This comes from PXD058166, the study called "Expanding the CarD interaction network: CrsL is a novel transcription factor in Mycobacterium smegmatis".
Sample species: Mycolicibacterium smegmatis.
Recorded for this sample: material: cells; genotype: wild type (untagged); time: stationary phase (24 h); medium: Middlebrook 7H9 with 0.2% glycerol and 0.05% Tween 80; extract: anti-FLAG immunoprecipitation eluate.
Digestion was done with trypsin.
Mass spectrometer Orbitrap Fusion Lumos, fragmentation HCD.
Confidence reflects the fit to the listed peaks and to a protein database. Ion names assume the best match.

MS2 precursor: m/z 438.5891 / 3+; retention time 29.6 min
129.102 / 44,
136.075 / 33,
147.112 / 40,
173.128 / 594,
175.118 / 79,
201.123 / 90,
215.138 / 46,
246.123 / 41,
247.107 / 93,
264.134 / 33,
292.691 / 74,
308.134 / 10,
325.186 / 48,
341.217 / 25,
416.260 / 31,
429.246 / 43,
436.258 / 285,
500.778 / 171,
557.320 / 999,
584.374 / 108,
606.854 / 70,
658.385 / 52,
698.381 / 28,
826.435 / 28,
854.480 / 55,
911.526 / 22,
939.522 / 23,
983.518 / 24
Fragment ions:
- 173.13: a2
- 175.12: y1
- 201.12: b2
- 416.26: y3
- 436.26: y7^2+
- 500.78: y8^2+
- 557.32: y9^2+
- 606.85: y10^2+
- 658.39: y5
- 854.48: y7-17
- 983.52: y8-17
Proposed sequence: TVLEGRLEQLR
Confidence: secure, 99%
Modifications: none; Theoretical neutral mass: 1312.7463 Da; Precursor error: -0.6 ppm; Intensity explained: 77%; Bonds covered: 7 of 10; Protein match: Cell wall synthesis protein Wag31 (wag31, A0R006); Location: 213-223; Organism: Mycolicibacterium smegmatis; Measured neutral mass: 1312.745 Da; Stretches of unproven order: G5-R6, L7-E8, Q9-L10